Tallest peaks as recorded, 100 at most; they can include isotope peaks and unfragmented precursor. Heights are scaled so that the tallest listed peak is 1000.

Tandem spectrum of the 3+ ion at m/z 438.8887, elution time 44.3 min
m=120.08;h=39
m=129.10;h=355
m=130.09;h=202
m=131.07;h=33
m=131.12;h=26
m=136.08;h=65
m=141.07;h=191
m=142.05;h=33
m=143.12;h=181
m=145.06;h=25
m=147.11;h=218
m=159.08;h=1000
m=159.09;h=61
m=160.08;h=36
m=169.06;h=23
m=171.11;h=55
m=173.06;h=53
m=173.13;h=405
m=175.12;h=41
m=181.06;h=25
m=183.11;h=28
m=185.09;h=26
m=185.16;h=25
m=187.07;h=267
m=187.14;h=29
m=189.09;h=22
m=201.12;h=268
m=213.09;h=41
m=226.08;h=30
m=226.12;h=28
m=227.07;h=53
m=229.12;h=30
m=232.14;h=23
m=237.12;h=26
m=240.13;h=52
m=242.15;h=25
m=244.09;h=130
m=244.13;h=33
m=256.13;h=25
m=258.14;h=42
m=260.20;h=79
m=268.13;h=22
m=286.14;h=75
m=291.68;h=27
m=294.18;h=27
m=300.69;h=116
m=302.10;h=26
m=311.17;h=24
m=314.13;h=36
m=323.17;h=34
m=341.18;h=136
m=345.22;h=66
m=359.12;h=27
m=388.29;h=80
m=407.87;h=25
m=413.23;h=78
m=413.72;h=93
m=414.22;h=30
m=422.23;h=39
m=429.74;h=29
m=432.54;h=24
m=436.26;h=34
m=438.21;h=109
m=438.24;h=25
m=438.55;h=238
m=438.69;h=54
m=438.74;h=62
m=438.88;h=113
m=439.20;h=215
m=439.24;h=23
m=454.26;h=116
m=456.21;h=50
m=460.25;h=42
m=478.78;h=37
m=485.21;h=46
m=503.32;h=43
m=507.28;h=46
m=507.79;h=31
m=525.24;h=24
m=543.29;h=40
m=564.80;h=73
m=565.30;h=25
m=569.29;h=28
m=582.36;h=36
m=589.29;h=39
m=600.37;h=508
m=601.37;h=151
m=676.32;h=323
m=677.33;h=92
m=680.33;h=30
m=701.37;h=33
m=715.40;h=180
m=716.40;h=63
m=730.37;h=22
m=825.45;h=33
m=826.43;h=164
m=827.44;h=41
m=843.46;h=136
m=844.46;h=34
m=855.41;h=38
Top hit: DAN[Deamidated]GLQDPDKLK (confident, 99%)
Theoretical neutral mass: 1313.6463 Da; Precursor error: -1.5 ppm; Matched intensity: 60%; Neutral mass: 1313.644 Da; Residues the ladder does not order: D1-A2
Peak assignments: a2 = 159.08, y5 = 600.37, y1-H2O = 129.10, b2 = 187.07, y1 = 147.11, y1-NH3 = 130.09, GL-CO internal = 143.12, y6 = 715.40, y7-NH3 = 826.43, y5 13C = 601.37, PDK internal = 341.18, y7 = 843.46, QD internal = 244.09, y5 2+ = 300.69, PDKL internal = 454.26, y7-NH3 2+ = 413.72, y3 = 388.29, y2 = 260.20, y7-H2O 2+ = 413.23, N[Deamidated]GL internal = 286.14, y10 2+ = 564.80, y6 13C = 716.40, GL internal = 171.11, N[Deamidated]G internal = 173.06, DPDK internal = 456.21, y9 2+ = 507.28, y4 = 503.32, DP internal = 213.09, y7-NH3 13C = 827.44, y7 2+ = 422.23, y8 2+ = 478.78, a2 13C = 160.08, y5-H2O = 582.36, y7 13C = 844.46, y7-H2O = 825.45, DK internal = 244.13, y9 2+ 13C = 507.79, y7-NH3 2+ 13C = 414.22, y5-H2O 2+ = 291.68, b4 = 359.12, b3 = 302.10, DP-CO internal = 185.09, y10 2+ 13C = 565.30, N[Deamidated]G-CO internal = 145.06, LQ internal = 242.15, b2-H2O = 169.06

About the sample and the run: The biological source of the sample is Marchantia polymorpha. Digestion protease: trypsin. Spectra from Orbitrap Exploris 480, fragmentation method HCD.